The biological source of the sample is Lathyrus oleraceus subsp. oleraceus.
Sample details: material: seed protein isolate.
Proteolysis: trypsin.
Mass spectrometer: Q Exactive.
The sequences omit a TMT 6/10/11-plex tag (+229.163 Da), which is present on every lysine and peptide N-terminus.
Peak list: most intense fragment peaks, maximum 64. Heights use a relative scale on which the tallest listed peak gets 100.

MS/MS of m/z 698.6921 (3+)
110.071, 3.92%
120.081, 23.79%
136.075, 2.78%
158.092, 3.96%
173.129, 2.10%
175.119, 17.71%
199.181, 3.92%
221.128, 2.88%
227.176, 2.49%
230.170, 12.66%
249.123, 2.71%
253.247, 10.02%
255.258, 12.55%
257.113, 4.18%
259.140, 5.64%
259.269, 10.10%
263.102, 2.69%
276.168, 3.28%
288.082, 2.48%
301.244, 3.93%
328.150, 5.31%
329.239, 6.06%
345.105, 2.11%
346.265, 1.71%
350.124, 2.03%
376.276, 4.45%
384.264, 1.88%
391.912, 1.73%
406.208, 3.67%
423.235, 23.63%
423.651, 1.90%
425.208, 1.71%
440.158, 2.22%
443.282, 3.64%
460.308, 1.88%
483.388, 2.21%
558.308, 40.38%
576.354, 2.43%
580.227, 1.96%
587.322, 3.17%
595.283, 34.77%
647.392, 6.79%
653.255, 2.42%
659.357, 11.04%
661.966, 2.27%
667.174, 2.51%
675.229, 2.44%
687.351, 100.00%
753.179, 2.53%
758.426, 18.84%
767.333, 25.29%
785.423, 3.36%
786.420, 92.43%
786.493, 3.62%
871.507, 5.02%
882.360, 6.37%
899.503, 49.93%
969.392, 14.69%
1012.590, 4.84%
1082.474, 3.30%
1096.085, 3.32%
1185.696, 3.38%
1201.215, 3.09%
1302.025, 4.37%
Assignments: 175.12 = y1+ +R, 276.17 = y2+ +T, 423.24 = y3+ +F, 595.28 = y5+ +GD, 767.33 = y7+ +GN(deam), 882.36 = y8+ +D, 969.39 = y9+ +S, 1082.47 = y10+ +L, 329.24 = b1+ +V, 443.28 = b2+ +N, 558.31 = b3+ +D, 687.35 = b4+ +E, 786.42 = b5+ +V, 899.50 = b6+ +L, 1012.59 = b7+ +L, 158.09 = y1-NH3+, 259.14 = y2-NH3+, 406.21 = y3-NH3+, 301.24 = a1+, 659.36 = a4+, 758.43 = a5+, 871.51 = a6+, 199.18 = LL-CO internal, 221.13 = FT-CO internal, 227.18 = LL internal, 249.12 = FT internal, 263.10 = DF internal, 288.08 = DGN(deam) internal, 345.11 = DGN(deam)G internal, 120.08 = imm. F, 230.17 = tag ion
Peptide call: VNDEVLLLSDGN(deam)GDFTR
Chance of being right: 0.98
Calculated monoisotopic mass: 2093.0480 Da
Bond coverage: 14 of 16
Source protein: Glutaredoxin-dependent peroxiredoxin (KIW84_031438, A0A9D5AXF8)
Protein positions: 147-163
Organism: Pisum sativum
Order not shown by the fragments: G11-N12, G13-D14